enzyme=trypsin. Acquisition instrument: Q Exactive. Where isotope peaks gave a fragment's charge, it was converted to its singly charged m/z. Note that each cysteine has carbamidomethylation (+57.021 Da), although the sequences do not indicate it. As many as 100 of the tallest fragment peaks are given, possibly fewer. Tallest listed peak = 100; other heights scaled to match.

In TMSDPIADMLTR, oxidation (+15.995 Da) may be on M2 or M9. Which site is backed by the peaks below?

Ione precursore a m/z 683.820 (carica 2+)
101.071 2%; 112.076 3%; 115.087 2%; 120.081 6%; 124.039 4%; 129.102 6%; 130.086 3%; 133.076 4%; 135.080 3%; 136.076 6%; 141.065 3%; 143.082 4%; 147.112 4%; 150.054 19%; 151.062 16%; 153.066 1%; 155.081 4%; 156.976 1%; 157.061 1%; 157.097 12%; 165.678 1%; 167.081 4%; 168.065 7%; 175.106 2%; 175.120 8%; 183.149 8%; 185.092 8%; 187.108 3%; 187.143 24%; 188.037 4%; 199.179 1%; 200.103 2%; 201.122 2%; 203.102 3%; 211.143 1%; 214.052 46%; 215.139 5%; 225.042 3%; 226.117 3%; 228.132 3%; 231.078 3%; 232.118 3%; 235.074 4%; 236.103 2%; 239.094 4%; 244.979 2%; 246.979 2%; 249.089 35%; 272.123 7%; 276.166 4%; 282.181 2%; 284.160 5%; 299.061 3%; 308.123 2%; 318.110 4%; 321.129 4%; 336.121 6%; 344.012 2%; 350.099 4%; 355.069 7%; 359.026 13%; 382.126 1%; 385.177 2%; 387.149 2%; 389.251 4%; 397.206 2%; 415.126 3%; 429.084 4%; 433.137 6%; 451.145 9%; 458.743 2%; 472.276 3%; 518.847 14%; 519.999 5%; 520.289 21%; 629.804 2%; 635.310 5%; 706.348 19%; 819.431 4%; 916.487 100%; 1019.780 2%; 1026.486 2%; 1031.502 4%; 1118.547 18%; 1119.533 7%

A modification at M2 accounts for b2+ at 249.089, y4+ at 520.289 and y8+ at 916.487, whereas one at M9 does not. Modified at M2: TM(+15.99)SDPIADMLTR.

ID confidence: 0.99
Marked peaks:
| m/z | ion |
|---|---|
| 175.120 | y1+ |
| 276.166 | y2+ |
| 389.251 | y3+ |
| 520.289 | y4+ |
| 635.310 | y5+ |
| 706.348 | y6+ |
| 819.431 | y7+ |
| 916.487 | y8+ |
| 458.743 | y8++ |
| 1031.502 | y9+ |
| 1118.547 | y10+ |
| 249.089 | b2+ |
| 336.121 | b3+ |
| 451.145 | b4+ |
| 185.092 | b2-CH4SO+ |
| 231.078 | b2-H2O+ |
| 272.123 | b3-CH4SO+ |
| 318.110 | b3-H2O+ |
| 387.149 | b4-CH4SO+ |
| 433.137 | b4-H2O+ |
| 308.123 | a3+ |
| 183.149 | internal PI-CO |
| 187.143 | internal LT-CO |
| 211.143 | internal PI |
| 215.139 | internal LT |
| 235.074 | internal M(+15.99)S |
| 282.181 | internal PIA |
| 350.099 | internal M(+15.99)SD |
| 397.206 | internal DPIA |